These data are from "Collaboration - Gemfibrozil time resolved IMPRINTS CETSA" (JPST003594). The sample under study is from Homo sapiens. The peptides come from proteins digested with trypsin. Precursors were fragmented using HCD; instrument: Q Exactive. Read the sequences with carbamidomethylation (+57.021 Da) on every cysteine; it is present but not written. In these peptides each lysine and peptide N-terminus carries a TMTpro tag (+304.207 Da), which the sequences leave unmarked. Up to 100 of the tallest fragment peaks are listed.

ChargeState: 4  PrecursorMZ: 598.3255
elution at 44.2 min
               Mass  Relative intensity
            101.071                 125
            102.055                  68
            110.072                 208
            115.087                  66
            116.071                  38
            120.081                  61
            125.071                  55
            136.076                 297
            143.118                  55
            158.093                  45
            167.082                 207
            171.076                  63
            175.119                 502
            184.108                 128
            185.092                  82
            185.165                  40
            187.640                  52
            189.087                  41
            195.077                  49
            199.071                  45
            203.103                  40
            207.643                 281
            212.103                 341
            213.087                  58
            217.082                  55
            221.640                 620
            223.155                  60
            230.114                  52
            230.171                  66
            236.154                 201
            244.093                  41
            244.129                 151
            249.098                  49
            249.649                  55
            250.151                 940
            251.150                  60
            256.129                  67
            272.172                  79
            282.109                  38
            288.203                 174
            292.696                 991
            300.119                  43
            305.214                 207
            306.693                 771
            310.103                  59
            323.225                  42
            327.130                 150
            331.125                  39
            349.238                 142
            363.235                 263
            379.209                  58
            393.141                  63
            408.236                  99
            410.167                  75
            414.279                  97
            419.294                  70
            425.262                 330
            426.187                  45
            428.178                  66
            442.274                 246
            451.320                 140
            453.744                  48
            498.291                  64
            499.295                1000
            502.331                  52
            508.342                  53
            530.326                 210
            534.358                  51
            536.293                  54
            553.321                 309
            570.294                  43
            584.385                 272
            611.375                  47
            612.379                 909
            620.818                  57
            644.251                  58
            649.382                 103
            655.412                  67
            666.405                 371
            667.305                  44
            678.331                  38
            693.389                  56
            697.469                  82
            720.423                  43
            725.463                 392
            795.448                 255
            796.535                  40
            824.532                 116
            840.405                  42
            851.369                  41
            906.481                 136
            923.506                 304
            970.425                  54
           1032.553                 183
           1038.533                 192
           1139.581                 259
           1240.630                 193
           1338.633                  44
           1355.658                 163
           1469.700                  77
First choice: HGLLVPNN[Deamidated]TTDQELQHIR (confident)
Modifications: deamidation on N8 | Elemental formula: C97[13C]7H169N29[15N]2O33 | Monoisotopic mass: 2389.2675 Da | Bonds covered: 17 of 17 | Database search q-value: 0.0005 | Species: Homo sapiens | Residues the ladder does not order: none
Matched peaks: immonium Q = 101.071; immonium E = 102.055; immonium H = 110.072; y1-NH3+ = 158.093; y1+ = 175.119; internal PN-CO = 184.108; internal TT-H2O = 185.092; internal N[Deamidated]T-CO = 189.087; internal N[Deamidated]T-H2O = 199.071; internal TT = 203.103; internal PN = 212.103; internal N[Deamidated]T = 217.082; b1++ = 221.640; internal HI-CO = 223.155; internal DQ = 244.093; b2++ = 250.151; internal HI = 251.150; y2+ = 288.203; tag ion = 305.214; b3++ = 306.693; internal PNN[Deamidated] = 327.130; internal NN[Deamidated]T = 331.125; b4++ = 363.235; internal LQH = 379.209; y3-NH3+ = 408.236; a1+ = 414.279; y3+ = 425.262; internal PNN[Deamidated]T = 428.178; b1+ = 442.274; y7-NH3++ = 453.744; b2+ = 499.295; y4-NH3+ = 536.293; y4+ = 553.321; y9++ = 570.294; a3+ = 584.385; b3+ = 612.379; y10++ = 620.818; internal PNN[Deamidated]TTD = 644.251; y5-NH3+ = 649.382; y5+ = 666.405; y11++ = 678.331; a4+ = 697.469; b4+ = 725.463; y6+ = 795.448; a5+ = 796.535; b5+ = 824.532; y7-NH3+ = 906.481; y7+ = 923.506; y8+ = 1038.533; y9+ = 1139.581; y10+ = 1240.630; y11-NH3+ = 1338.633; y11+ = 1355.658; y12+ = 1469.700